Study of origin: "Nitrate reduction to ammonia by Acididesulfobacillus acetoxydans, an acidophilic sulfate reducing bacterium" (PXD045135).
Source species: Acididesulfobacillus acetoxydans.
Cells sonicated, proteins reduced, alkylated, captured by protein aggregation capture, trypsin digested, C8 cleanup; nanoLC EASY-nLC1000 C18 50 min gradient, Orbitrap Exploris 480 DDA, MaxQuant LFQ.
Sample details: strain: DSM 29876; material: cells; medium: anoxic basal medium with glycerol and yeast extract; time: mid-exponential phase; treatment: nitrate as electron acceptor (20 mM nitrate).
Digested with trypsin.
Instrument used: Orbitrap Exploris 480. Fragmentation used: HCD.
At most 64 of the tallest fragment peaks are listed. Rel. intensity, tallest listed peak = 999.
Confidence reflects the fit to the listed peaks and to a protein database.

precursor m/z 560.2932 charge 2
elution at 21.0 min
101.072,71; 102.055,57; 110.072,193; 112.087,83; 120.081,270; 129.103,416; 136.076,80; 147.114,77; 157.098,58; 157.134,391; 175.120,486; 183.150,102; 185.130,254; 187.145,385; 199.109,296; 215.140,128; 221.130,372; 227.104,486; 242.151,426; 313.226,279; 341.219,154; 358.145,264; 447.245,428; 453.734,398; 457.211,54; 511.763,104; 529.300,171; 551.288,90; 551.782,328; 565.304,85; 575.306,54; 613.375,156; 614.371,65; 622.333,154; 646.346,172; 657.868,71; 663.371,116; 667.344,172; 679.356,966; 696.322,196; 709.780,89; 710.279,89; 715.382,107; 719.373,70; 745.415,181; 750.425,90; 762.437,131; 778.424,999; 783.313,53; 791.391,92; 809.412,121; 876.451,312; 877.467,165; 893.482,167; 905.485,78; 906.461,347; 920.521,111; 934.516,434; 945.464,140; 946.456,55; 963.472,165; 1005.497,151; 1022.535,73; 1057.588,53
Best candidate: PEMVANFRR
How sure: very high, 99%
Next best: none in contention
Error: +5.7 ppm; Share of listed intensity explained: 33%; Backbone bonds with an ion: 5 of 8; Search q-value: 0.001; Source protein: Oligoendopeptidase F (DEACI_1068, A0A8S0Y288); Location: 230-238; Protein's organism: Acididesulfobacillus acetoxydans; Cleavage: one end was not made by the enzyme
Assignments:
101.072,71 unknown; 102.055,57 E immonium; 110.072,193 unknown; 112.087,83 R-NH3 immonium; 120.081,270 F immonium; 129.103,416 unknown; 136.076,80 unknown; 147.114,77 unknown; 157.098,58 unknown; 157.134,391 unknown; 175.120,486 y1; 183.150,102 unknown; 185.130,254 unknown; 187.145,385 unknown; 199.109,296 a2; 215.140,128 unknown; 221.130,372 unknown; 227.104,486 b2; 242.151,426 unknown; 313.226,279 unknown; 341.219,154 unknown; 358.145,264 b3; 447.245,428 y7²⁺; 453.734,398 unknown; 457.211,54 b4; 511.763,104 y8²⁺; 529.300,171 unknown; 551.288,90 p-H2O²⁺; 551.782,328 p-NH3²⁺; 565.304,85 unknown; 575.306,54 y4-NH3; 613.375,156 unknown; 614.371,65 unknown; 622.333,154 unknown; 646.346,172 y5-NH3; 657.868,71 unknown; 663.371,116 y5; 667.344,172 unknown; 679.356,966 unknown; 696.322,196 unknown; 709.780,89 unknown; 710.279,89 unknown; 715.382,107 unknown; 719.373,70 unknown; 745.415,181 y6-NH3; 750.425,90 unknown; 762.437,131 y6; 778.424,999 unknown; 783.313,53 unknown; 791.391,92 unknown; 809.412,121 unknown; 876.451,312 y7-NH3; 877.467,165 unknown; 893.482,167 y7; 905.485,78 unknown; 906.461,347 unknown; 920.521,111 unknown; 934.516,434 unknown; 945.464,140 b8; 946.456,55 unknown; 963.472,165 unknown; 1005.497,151 y8-NH3; 1022.535,73 y8; 1057.588,53 unknown